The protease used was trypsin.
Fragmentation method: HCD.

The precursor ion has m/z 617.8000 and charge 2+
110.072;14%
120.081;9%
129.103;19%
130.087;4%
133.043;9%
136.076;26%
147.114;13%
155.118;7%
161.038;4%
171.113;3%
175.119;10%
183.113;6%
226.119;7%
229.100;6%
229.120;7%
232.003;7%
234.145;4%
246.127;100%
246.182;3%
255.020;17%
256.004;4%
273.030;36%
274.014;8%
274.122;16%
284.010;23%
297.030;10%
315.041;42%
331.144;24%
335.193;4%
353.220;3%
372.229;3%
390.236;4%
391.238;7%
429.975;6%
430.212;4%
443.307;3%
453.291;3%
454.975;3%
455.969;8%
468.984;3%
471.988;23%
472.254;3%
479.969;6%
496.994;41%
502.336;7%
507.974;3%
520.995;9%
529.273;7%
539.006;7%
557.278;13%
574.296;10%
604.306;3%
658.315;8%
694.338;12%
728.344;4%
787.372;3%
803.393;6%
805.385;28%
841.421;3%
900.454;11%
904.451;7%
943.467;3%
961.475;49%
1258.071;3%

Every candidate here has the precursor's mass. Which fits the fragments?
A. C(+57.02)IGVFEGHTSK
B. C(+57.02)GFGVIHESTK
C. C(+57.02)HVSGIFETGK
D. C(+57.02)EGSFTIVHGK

A, that is, C(+57.02)IGVFEGHTSK. How many b and y ions match? 12 for A, 2 for B, 1 for C and 1 for D.

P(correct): 99%
Ions assigned: a2 at 246.127, y9 at 961.475, y7 at 805.385, b3 at 331.144, y1-18 at 129.103, b2 at 274.122, imm H at 110.072, y1 at 147.114, a1 at 133.043, imm F at 120.081, y6 at 658.315, y5 at 529.273, y8 at 904.451, y2 at 234.145, y1-17 at 130.087, y3 at 335.193, b4 at 430.212, internal IG at 171.113, y7-18 at 787.372, y9-18 at 943.467, y4 at 472.254